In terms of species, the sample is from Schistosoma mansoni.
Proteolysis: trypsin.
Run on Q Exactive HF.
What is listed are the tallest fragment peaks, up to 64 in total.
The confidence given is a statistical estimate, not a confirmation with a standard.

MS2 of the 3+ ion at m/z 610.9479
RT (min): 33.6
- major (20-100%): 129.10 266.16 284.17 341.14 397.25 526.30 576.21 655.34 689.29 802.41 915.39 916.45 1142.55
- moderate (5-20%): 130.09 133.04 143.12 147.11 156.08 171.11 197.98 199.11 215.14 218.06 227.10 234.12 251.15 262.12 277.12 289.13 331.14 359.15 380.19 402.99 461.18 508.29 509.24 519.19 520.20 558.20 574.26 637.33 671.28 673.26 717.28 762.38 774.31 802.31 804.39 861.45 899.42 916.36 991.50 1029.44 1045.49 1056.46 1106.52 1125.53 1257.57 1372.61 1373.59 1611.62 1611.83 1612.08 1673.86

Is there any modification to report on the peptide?
Yes (carbamidomethylation on C3).

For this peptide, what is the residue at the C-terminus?
K, lysine.

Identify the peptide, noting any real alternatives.
1. IGC[Carbamidomethyl]KDDPENFEEIHK (0.99)

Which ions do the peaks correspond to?
b6: 689.29
y7: 916.45
y2: 284.17
y9: 1142.55
y6: 802.41
y5: 655.34
y1-H2O: 129.10
y2-H2O: 266.16
y4: 526.30
y3: 397.25
internal-PEN: 341.14
b8: 915.39
internal-KDD: 359.15
y1: 147.11
internal-GC[Carbamidomethyl]KD: 461.18
internal-C[Carbamidomethyl]KDD: 519.19
y5-H2O: 637.33
b5: 574.26
internal-IH: 251.15
C(cam) immonium: 133.04
internal-EEIH: 509.24
internal-EIH: 380.19
b2: 171.11
b6-H2O: 671.28
internal-NF-CO: 234.12
internal-PE: 227.10
y4-H2O: 508.29
y1-NH3: 130.09
internal-ENFE: 520.20
internal-PE-CO: 199.11
b9: 1029.44
internal-GC[Carbamidomethyl]: 218.06
y9-NH3: 1125.53
y11: 1372.61
b3: 331.14
y8: 1045.49
y7-NH3: 899.42
y10: 1257.57
a2: 143.12
internal-NF: 262.12
internal-FE: 277.12
internal-C[Carbamidomethyl]K: 289.13

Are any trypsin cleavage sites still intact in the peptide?
It contains 1, located after K4.